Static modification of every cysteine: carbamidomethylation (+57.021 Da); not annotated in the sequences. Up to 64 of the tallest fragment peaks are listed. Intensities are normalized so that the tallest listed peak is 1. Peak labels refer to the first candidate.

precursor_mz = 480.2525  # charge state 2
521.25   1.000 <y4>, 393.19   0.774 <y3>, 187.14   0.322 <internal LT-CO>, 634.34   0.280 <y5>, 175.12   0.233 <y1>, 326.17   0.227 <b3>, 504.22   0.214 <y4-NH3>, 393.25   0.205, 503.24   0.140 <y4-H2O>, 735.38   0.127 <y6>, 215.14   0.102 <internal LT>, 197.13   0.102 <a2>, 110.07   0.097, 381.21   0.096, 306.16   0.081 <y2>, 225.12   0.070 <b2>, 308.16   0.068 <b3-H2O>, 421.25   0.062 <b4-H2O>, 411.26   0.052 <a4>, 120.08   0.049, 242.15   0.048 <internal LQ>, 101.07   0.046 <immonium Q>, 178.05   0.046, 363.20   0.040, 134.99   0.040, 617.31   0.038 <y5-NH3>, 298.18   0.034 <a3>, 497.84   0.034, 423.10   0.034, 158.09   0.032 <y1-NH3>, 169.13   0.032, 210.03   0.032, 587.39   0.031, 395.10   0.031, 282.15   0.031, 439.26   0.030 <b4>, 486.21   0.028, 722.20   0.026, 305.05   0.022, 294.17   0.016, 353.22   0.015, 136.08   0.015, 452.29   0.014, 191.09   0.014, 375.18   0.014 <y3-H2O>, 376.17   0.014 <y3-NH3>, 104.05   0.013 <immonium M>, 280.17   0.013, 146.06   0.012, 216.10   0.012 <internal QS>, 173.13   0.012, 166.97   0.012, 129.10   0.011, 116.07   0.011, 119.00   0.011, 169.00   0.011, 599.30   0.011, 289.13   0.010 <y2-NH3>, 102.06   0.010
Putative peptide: [Gln->pyro-Glu]-QLTLQSMR - near certain
Modifications: cyclisation to pyroglutamate on the N-terminus
Bonds covered: 6 of 7
Protein: T-box transcription factor TBX3 (TBX3, O15119)
Position in protein: 316-323
Species: Homo sapiens
Precursor neutral mass: 958.490 Da
Order not fixed by the main ion series: Q1-L2

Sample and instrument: Material from Homo sapiens was analysed. Conditions of this sample: strain: U2OS; material: cells; method: Q Exactive HF; fraction: F2. Enzyme used for proteolysis: trypsin. Ions fragmented via HCD.